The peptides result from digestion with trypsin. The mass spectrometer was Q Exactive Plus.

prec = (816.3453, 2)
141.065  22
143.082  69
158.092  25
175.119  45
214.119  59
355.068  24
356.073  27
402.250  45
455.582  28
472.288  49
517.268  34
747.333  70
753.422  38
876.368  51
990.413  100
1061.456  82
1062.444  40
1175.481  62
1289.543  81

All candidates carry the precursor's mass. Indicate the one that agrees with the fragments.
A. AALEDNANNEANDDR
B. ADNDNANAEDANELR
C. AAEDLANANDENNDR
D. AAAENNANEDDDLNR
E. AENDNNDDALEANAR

Choose D, AAAENNANEDDDLNR. How many b and y ions match? 2 for A, 1 for B, 2 for C, 11 for D and 1 for E.

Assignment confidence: almost certain, 99%
Matched peaks: 143.082 [b2]; 158.092 [y1-NH3]; 175.119 [y1]; 214.119 [b3]; 402.250 [y3]; 517.268 [y4]; 747.333 [y6]; 876.368 [y7]; 990.413 [y8]; 1061.456 [y9]; 1175.481 [y10]; 1289.543 [y11]